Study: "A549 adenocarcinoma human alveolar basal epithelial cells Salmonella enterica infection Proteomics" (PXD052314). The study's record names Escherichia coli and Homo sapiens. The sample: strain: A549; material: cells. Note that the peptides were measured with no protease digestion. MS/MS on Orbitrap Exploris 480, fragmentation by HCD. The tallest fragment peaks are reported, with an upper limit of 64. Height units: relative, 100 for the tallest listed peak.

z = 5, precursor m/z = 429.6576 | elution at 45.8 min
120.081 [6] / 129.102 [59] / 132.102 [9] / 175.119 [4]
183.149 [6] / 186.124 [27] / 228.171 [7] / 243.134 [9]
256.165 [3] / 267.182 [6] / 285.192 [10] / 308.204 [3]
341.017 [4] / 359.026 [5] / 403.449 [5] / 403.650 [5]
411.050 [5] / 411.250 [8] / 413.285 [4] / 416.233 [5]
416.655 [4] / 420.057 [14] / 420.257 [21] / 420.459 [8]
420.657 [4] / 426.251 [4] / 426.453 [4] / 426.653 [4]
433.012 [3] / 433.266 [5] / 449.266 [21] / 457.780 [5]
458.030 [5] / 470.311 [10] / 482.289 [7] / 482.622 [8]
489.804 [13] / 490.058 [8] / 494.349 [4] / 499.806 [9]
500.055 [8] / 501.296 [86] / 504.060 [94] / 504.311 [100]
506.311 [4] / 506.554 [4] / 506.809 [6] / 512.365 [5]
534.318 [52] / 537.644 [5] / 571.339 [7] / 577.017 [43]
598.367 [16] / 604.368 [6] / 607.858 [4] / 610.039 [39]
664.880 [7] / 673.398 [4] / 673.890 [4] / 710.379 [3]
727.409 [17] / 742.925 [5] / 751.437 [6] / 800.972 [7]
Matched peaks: 175.119 y1 +R | 411.250 y11+++ | 673.398 y12++ +N | 449.266 y12+++ | 482.289 y13+++ +V | 751.437 y14++ +G | 501.296 y14+++ | 800.972 y15++ +V | 534.318 y15+++ | 577.017 y16+++ +K | 610.039 y17+++ +V | 403.449 y19^5 +GK | 416.233 b4 | 470.311 y4-H2O | 607.858 y11-NH3++ | 664.880 y12-NH3++ | 742.925 y14-NH3++ | 426.251 p-NH3^5 | 256.165 int. VGV | 285.192 int. GKV | 413.285 int. GKVK | 120.081 immonium F | 403.650 y19^5 isotope | 426.453 p-NH3^5 isotope | 426.653 p-NH3^5 2nd isotope | 482.622 y13+++ isotope
Peptide: MGKVKVGVNGFGRIGRLVTR (0.90)
Mods: none
Error: -0.4 ppm
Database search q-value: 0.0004
Protein match: Glyceraldehyde-3-phosphate dehydrogenase (GAPDH, P04406)
Residues: 1-20
Taxon: Homo sapiens
Observed mass: 2143.252 Da